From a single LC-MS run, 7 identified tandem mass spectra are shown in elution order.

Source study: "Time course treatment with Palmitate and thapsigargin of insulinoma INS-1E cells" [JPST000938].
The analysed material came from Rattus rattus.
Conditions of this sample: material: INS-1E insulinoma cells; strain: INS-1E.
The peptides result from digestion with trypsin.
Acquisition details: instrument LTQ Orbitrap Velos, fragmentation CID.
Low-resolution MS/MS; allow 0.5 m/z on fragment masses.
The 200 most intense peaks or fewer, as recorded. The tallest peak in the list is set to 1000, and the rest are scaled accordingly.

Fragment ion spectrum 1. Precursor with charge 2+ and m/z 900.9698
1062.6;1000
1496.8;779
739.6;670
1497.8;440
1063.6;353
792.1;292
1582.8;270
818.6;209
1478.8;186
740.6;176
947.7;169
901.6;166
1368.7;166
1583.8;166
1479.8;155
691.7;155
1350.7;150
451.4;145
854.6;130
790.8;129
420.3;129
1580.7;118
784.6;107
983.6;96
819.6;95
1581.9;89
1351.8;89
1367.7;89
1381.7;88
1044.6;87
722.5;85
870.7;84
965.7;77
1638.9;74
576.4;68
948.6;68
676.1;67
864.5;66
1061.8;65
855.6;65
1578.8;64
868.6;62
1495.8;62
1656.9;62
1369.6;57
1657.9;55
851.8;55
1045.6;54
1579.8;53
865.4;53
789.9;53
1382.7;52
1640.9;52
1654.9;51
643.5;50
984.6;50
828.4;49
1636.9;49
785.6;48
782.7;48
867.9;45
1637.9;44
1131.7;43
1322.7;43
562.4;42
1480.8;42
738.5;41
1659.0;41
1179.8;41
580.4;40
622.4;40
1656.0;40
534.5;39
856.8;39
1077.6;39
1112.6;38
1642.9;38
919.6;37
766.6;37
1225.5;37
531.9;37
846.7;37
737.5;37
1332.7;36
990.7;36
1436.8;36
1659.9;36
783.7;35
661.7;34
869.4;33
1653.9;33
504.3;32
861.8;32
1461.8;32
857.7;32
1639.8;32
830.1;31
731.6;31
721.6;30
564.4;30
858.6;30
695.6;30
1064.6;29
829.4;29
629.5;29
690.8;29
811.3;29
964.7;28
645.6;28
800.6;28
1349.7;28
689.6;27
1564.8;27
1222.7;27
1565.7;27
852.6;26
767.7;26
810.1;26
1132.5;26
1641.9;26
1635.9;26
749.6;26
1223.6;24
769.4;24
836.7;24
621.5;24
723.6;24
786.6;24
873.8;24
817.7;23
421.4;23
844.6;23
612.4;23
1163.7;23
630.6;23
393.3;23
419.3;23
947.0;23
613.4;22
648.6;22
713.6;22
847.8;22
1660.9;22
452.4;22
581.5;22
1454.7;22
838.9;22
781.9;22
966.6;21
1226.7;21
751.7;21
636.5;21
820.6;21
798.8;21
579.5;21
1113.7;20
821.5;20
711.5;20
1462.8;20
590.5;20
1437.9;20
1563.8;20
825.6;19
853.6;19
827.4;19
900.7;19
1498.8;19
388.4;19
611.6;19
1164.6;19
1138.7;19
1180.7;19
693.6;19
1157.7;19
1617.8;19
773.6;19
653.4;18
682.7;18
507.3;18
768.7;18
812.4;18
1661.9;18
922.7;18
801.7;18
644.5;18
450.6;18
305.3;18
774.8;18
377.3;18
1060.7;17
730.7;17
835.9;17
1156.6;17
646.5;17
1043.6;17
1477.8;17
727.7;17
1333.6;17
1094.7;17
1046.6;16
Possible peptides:
1. [+304.2054]-DRIEEDC[+57.0215]QK[+304.2054], firm
Identified fragments: 451.4 (y1), 579.5 (y2), 739.6 (y3), 854.6 (y4), 983.6 (y5), 1112.6 (y6), 1381.7 (y8), 691.7 (y8++), 420.3 (b1), 576.4 (b2), 689.6 (b3), 818.6 (b4), 947.7 (b5), 1062.6 (b6), 1222.7 (b7), 1350.7 (b8), 562.4 (y2-NH3), 722.5 (y3-NH3), 800.6 (b4-H2O), 1044.6 (b6-H2O), 1332.7 (b8-H2O), 421.4 (b1 iso1), 452.4 (y1 iso1), 723.6 (y3-NH3 iso1), 740.6 (y3 iso1), 801.7 (b4-H2O iso1), 819.6 (b4 iso1), 855.6 (y4 iso1), 948.6 (b5 iso1), 984.6 (y5 iso1), 1063.6 (b6 iso1), 1113.7 (y6 iso1), 1223.6 (b7 iso1), 1333.6 (b8-H2O iso1), 1351.8 (b8 iso1), 1382.7 (y8 iso1)

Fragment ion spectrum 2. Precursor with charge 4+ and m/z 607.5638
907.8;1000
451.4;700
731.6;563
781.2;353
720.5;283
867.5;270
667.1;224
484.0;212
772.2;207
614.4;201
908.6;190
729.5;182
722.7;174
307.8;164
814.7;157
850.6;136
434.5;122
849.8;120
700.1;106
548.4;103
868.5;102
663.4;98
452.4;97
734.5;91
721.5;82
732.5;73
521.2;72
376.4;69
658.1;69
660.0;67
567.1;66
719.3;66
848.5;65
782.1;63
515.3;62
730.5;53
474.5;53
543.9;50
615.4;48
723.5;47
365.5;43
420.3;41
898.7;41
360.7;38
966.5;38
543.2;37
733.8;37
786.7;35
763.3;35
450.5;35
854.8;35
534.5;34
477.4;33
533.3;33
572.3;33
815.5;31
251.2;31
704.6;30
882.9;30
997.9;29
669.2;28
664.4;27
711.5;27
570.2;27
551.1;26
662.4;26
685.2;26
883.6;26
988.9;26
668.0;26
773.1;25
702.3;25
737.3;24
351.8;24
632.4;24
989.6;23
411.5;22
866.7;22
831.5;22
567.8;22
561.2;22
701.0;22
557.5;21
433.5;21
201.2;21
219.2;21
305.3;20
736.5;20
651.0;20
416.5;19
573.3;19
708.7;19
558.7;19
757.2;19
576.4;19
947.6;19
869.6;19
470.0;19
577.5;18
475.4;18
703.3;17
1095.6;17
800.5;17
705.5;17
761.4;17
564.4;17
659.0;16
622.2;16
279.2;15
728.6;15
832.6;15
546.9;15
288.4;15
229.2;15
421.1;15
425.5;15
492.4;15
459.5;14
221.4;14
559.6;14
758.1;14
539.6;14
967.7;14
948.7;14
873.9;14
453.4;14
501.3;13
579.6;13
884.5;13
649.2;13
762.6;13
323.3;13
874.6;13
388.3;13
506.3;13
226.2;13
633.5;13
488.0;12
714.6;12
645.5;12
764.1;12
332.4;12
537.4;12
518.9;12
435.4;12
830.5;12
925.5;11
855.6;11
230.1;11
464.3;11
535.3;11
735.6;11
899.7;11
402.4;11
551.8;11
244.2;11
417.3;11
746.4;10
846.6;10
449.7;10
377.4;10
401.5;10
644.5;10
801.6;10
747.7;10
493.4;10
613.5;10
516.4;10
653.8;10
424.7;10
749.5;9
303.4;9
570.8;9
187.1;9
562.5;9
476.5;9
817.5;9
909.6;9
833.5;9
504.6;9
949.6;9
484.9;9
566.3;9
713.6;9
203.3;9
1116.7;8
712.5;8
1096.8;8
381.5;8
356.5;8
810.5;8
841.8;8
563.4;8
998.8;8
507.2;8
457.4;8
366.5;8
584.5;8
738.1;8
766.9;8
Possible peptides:
1. [+304.2054]-ATGEGFVEFRNDADYK[+304.2054], firm
Identified fragments: 451.4 (y1), 614.4 (y2), 307.8 (y2++), 729.5 (y3), 667.1 (y8++), 731.6 (y9++), 781.2 (y10++), 376.4 (b1), 477.4 (b2), 534.5 (b3), 663.4 (b4), 720.5 (b5), 867.5 (b6), 966.5 (b7), 484.0 (b7++), 548.4 (b8++), 700.1 (b10++), 814.7 (b12++), 849.8 (b13++), 907.8 (b14++), 711.5 (y3-H2O), 434.5 (b6++ or y1-NH3), 377.4 (b1 iso1), 452.4 (y1 iso1), 535.3 (b3 iso1), 615.4 (y2 iso1), 664.4 (b4 iso1), 712.5 (y3-H2O iso1), 721.5 (b5 iso1), 730.5 (y3 iso1), 868.5 (b6 iso1), 967.7 (b7 iso1)

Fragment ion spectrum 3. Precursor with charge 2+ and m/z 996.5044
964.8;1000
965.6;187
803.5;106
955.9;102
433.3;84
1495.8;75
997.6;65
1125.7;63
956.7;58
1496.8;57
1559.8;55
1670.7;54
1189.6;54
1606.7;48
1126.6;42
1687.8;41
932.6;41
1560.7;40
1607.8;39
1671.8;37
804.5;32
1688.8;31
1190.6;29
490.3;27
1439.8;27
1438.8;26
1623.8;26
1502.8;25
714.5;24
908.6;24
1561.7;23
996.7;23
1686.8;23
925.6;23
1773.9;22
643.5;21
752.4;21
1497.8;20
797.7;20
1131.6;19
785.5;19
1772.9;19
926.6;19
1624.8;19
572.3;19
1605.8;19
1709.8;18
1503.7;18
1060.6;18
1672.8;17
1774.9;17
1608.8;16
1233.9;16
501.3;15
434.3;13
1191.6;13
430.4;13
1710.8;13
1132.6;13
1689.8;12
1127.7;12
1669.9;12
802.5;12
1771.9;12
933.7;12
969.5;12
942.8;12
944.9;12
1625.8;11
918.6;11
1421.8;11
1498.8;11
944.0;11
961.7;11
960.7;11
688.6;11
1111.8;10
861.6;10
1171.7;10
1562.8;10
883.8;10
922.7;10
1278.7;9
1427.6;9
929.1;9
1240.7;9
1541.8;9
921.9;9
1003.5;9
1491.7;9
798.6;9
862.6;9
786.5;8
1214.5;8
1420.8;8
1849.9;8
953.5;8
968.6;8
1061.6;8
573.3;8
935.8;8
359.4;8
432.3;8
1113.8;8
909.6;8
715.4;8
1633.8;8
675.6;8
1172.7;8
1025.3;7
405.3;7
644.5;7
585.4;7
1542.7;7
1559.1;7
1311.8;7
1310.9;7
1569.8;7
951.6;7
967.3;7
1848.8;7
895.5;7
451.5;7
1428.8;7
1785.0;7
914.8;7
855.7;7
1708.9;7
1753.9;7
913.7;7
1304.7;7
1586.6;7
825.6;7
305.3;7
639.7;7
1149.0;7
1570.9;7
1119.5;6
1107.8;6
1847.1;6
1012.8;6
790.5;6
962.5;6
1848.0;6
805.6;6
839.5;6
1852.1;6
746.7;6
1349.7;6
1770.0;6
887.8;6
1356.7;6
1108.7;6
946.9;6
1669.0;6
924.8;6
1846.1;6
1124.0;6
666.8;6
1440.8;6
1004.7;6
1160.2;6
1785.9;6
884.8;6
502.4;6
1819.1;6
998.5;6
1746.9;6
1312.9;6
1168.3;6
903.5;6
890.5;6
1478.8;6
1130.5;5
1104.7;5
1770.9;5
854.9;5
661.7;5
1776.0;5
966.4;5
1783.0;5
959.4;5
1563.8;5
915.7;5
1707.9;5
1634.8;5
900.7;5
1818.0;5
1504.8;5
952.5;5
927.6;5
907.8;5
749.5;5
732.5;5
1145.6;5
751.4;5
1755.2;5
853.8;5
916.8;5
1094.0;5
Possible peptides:
1. [+304.2054]-QGPTDEAQM[+15.9949]AAAAALAR, good
Identified fragments: 643.5 (y7), 714.5 (y8), 1189.6 (y12), 1502.8 (y15), 1559.8 (y16), 433.3 (b1), 490.3 (b2), 803.5 (b5), 932.6 (b6), 434.3 (b1 iso1), 644.5 (y7 iso1), 715.4 (y8 iso1), 804.5 (b5 iso1), 933.7 (b6 iso1), 1190.6 (y12 iso1), 1503.7 (y15 iso1), 1560.7 (y16 iso1)

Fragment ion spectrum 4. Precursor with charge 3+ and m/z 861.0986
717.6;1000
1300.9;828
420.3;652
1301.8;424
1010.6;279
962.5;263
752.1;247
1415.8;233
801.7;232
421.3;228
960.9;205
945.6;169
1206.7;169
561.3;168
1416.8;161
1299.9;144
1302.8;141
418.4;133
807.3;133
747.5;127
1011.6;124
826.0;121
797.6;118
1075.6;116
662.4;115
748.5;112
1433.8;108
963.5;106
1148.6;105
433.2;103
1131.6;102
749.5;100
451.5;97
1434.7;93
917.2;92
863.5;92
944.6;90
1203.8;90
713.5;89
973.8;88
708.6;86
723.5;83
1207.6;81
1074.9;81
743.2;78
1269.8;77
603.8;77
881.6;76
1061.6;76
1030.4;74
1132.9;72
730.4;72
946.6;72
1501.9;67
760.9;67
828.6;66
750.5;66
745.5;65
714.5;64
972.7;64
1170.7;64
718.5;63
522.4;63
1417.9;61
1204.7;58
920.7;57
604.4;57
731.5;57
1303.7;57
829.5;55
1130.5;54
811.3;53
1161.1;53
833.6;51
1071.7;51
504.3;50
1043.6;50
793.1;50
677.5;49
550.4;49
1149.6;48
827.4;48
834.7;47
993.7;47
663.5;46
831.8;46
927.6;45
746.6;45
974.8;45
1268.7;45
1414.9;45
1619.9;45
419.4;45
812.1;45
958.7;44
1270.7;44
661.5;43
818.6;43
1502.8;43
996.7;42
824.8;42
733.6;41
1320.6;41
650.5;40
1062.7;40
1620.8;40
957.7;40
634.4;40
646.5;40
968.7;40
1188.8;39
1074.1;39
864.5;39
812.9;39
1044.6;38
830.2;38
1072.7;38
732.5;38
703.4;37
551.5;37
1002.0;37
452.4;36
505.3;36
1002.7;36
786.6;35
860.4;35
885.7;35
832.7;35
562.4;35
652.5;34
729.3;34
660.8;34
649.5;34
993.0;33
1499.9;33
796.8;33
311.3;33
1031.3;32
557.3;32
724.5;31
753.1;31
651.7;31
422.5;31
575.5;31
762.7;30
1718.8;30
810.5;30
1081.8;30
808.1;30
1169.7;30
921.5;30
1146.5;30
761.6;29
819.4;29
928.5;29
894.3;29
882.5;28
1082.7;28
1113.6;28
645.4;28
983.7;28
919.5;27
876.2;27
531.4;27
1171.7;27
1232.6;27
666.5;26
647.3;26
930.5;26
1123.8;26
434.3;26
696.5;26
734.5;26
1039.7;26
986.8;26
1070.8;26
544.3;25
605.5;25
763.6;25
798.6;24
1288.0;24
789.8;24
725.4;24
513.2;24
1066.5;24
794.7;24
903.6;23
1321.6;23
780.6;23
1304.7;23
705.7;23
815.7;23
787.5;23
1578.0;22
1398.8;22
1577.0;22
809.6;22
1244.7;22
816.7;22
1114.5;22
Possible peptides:
1. [+304.2054]-LSGDGM[+15.9949]EPVNISVVNSTGANGSR, firm
Identified fragments: 433.2 (y4), 504.3 (y5), 561.3 (y6), 662.4 (y7), 863.5 (y9), 962.5 (y10), 1061.6 (y11), 1148.6 (y12), 418.4 (b1), 677.5 (b4), 1206.7 (b9), 1320.6 (b10), 1433.8 (b11), 717.6 (b11++), 1619.9 (b13), 917.2 (b15++), 960.9 (b16++), 945.6 (y10-NH3), 1131.6 (y12-NH3), 1415.8 (b11-H2O), 708.6 (b11-H2O++), 752.1 (b12-H2O++), 801.7 (b13-H2O++), 1010.6 (b7 or y20++), 419.4 (b1 iso1), 434.3 (y4 iso1), 663.5 (y7 iso1), 864.5 (y9 iso1), 946.6 (y10-NH3 iso1), 963.5 (y10 iso1), 1062.7 (y11 iso1), 1149.6 (y12 iso1), 1207.6 (b9 iso1), 1321.6 (b10 iso1), 1416.8 (b11-H2O iso1), 1434.7 (b11 iso1), 1620.8 (b13 iso1)

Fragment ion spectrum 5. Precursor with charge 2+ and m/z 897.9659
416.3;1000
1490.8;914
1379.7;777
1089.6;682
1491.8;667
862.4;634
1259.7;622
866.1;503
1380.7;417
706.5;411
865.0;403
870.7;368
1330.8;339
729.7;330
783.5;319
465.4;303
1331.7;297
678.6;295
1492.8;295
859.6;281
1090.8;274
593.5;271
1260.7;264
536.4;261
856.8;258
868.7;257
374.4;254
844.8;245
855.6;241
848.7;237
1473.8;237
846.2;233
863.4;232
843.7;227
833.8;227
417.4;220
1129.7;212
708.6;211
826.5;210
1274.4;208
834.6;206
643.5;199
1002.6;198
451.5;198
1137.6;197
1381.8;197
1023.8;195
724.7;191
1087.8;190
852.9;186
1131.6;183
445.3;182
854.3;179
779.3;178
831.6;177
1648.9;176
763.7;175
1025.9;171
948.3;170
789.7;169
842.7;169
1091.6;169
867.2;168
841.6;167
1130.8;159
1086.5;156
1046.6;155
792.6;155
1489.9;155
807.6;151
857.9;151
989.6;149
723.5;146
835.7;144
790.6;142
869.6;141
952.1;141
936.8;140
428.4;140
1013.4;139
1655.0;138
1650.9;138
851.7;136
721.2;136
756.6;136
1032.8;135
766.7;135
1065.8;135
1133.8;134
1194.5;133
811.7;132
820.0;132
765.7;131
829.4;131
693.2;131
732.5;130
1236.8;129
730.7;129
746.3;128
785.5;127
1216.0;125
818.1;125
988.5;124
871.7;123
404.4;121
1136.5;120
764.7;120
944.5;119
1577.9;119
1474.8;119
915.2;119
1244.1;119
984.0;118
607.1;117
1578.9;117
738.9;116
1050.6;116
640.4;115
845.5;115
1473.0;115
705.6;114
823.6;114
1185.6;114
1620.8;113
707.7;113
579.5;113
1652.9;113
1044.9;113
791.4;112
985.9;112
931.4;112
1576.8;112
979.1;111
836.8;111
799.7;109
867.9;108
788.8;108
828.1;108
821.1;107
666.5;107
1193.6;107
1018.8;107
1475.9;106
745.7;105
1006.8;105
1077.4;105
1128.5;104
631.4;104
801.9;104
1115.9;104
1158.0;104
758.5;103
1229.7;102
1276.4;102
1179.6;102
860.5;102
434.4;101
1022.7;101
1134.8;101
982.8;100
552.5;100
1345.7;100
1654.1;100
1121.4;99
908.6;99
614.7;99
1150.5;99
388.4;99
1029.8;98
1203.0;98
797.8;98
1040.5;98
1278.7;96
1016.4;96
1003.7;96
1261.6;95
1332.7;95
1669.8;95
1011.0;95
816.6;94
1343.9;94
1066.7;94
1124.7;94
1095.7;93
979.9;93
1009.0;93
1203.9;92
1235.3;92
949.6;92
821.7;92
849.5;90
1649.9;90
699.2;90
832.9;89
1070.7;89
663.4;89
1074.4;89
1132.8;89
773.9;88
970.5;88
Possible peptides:
1. [+304.2054]-C[+57.0215]AGITENTIDGLAR, firm
Identified fragments: 416.3 (y4), 859.6 (y8), 1089.6 (y10), 1259.7 (y12), 1330.8 (y13), 465.4 (b1), 536.4 (b2), 593.5 (b3), 706.5 (b4), 807.6 (b5), 1050.6 (b7), 1379.7 (b10), 1620.8 (b13), 908.6 (a6), 417.4 (y4 iso1), 707.7 (b4 iso1), 860.5 (y8 iso1), 1090.8 (y10 iso1), 1260.7 (y12 iso1), 1331.7 (y13 iso1), 1380.7 (b10 iso1)

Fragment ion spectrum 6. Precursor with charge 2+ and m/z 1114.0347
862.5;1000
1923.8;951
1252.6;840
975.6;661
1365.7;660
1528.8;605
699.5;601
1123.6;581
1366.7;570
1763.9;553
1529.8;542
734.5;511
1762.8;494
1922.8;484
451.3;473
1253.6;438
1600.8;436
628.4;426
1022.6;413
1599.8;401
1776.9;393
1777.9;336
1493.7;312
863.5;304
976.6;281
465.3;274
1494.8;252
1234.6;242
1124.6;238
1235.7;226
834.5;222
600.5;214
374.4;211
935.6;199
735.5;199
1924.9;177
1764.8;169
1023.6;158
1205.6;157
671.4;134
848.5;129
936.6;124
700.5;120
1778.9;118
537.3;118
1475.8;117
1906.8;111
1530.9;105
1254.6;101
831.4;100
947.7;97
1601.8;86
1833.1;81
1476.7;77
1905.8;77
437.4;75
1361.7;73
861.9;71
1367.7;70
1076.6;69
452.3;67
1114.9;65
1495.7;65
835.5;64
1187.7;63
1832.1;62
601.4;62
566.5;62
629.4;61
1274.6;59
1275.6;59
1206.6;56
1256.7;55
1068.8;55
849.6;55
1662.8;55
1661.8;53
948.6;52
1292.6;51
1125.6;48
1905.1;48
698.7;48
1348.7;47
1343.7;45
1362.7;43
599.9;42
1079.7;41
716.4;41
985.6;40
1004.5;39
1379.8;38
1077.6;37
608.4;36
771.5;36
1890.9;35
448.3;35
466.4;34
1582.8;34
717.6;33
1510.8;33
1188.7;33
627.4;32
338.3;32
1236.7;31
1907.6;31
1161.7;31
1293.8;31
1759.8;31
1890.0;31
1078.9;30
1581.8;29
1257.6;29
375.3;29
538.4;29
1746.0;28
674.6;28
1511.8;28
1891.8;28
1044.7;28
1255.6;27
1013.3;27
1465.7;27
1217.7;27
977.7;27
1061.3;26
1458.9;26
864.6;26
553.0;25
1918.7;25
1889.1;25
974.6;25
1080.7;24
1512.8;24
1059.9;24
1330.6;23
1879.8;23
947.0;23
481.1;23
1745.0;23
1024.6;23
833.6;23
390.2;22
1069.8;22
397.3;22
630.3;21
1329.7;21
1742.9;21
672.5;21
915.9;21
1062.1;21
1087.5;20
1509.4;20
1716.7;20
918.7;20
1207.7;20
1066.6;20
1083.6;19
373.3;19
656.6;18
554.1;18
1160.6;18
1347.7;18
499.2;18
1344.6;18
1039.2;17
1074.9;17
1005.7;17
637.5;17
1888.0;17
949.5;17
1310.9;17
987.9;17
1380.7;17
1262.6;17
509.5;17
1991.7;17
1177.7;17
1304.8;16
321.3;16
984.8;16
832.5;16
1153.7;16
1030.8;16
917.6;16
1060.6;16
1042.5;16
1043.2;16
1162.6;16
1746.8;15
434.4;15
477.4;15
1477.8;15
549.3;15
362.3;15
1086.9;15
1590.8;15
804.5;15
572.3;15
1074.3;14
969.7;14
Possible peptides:
1. [+304.2054]-C[+57.0215]YAYIETSSNPADIYR, firm
Identified fragments: 338.3 (y2), 451.3 (y3), 566.5 (y4), 734.5 (y6), 848.5 (y7), 935.6 (y8), 1022.6 (y9), 1123.6 (y10), 1252.6 (y11), 1365.7 (y12), 1528.8 (y13), 1599.8 (y14), 1762.8 (y15), 465.3 (b1), 628.4 (b2), 699.5 (b3), 862.5 (b4), 975.6 (b5), 1205.6 (b7), 1292.6 (b8), 1379.8 (b9), 1493.7 (b10), 1590.8 (b11), 1661.8 (b12), 1776.9 (b13), 1890.0 (b14), 716.4 (y6-H2O), 831.4 (y7-NH3), 1004.5 (y9-H2O), 1234.6 (y11-H2O), 1348.7 (y12-NH3), 1510.8 (y13-H2O), 1581.8 (y14-H2O), 1582.8 (y14-NH3), 1187.7 (b7-H2O), 1274.6 (b8-H2O), 1361.7 (b9-H2O), 1475.8 (b10-H2O), 1759.8 (b13-NH3), 437.4 (a1), 600.5 (a2), 671.4 (a3), 834.5 (a4), 947.7 (a5), 1076.6 (a6), 1465.7 (a10), 452.3 (y3 iso1), 466.4 (b1 iso1), 629.4 (b2 iso1), 700.5 (b3 iso1), 735.5 (y6 iso1), 832.5 (y7-NH3 iso1), 849.6 (y7 iso1), 863.5 (b4 iso1), 936.6 (y8 iso1), 976.6 (b5 iso1), 1005.7 (y9-H2O iso1), 1023.6 (y9 iso1), 1124.6 (y10 iso1), 1188.7 (b7-H2O iso1), 1206.6 (b7 iso1), 1235.7 (y11-H2O iso1), 1253.6 (y11 iso1), 1275.6 (b8-H2O iso1), 1362.7 (b9-H2O iso1), 1366.7 (y12 iso1), 1380.7 (b9 iso1), 1494.8 (b10 iso1), 1529.8 (y13 iso1), 1600.8 (y14 iso1), 1662.8 (b12 iso1), 1763.9 (y15 iso1), 1777.9 (b13 iso1), 1890.9 (b14 iso1)

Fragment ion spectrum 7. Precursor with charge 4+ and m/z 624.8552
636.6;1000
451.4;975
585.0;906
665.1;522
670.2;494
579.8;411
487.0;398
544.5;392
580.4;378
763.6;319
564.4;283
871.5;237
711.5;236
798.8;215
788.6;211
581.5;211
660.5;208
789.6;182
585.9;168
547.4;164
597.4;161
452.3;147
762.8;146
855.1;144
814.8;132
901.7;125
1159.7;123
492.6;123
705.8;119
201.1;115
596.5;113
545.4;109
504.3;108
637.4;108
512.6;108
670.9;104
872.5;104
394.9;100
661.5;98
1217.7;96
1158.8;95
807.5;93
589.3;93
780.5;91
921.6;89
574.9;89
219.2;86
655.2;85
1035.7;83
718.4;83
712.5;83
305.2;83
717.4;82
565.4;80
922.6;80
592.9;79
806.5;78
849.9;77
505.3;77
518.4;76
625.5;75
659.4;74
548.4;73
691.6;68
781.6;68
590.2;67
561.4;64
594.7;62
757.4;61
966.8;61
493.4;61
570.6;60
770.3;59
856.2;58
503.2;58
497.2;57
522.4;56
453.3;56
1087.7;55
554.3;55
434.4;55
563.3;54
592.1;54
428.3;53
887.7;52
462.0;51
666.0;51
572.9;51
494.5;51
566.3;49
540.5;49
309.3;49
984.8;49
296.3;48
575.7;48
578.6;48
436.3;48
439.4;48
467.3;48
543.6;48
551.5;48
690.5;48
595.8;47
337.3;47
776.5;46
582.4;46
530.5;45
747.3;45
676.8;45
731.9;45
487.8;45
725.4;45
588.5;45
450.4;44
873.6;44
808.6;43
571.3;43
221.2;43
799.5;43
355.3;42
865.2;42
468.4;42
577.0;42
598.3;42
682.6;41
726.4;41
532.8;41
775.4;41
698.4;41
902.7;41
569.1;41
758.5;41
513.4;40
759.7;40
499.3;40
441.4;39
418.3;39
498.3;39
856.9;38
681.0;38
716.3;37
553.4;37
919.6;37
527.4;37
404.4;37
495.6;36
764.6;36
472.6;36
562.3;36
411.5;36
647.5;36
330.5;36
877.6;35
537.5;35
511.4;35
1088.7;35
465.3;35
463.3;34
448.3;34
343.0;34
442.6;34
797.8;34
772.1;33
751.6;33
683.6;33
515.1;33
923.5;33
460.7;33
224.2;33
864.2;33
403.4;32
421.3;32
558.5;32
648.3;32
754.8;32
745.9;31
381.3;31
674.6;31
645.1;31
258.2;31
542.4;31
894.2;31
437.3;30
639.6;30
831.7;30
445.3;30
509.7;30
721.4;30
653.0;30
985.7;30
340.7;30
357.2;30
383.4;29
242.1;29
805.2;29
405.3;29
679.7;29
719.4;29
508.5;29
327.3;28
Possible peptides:
1. [+304.2054]-ELLQLADALGPSIC[+57.0215]M[+15.9949]LK[+304.2054], firm
Identified fragments: 451.4 (y1), 564.4 (y2), 711.5 (y3), 871.5 (y4), 585.0 (y7++), 670.2 (y9++), 705.8 (y10++), 798.8 (y12++), 855.1 (y13++), 547.4 (b2), 660.5 (b3), 788.6 (b4), 901.7 (b5), 487.0 (b6++), 1087.7 (b7), 544.5 (b7++), 1158.8 (b8), 579.8 (b8++), 636.6 (b9++), 665.1 (b10++), 452.3 (y1 iso1), 548.4 (b2 iso1), 565.4 (y2 iso1), 661.5 (b3 iso1), 712.5 (y3 iso1), 872.5 (y4 iso1), 902.7 (b5 iso1), 1088.7 (b7 iso1)